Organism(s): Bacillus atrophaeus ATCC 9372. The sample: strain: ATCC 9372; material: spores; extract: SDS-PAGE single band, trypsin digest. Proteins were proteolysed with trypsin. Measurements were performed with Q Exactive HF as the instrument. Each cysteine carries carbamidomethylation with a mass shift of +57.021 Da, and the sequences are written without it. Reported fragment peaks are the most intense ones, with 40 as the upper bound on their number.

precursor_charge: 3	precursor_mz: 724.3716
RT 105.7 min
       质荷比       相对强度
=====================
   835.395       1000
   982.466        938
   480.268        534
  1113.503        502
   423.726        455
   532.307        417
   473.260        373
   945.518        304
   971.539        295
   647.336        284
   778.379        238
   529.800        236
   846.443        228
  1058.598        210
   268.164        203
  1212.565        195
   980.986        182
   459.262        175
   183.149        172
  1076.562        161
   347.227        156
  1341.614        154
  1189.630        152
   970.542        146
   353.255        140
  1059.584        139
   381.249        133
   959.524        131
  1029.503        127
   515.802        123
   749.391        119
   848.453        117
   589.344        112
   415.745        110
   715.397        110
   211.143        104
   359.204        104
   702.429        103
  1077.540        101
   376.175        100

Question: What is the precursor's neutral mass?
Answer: It comes to 2170.093 Da, via (m/z − 1.00728) × 3.

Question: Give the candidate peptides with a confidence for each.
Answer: LPGLIAHQEVMFGMDGQSLK (prob. 0.99)

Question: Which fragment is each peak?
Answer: 347.23: y3, 532.31: y5, 647.34: y6, 778.38: y7, 835.40: y8, 982.47: y9, 1113.50: y10, 1212.57: y11, 1341.61: y12, 980.99: y18(2+), 1029.50: y19(2+), 211.14: b2, 268.16: b3, 381.25: b4, 702.43: b7, 415.75: b8(2+), 959.52: b9, 480.27: b9(2+), 1058.60: b10, 529.80: b10(2+), 1189.63: b11, 183.15: a2, 353.26: a4, 589.34: internal PGLIAH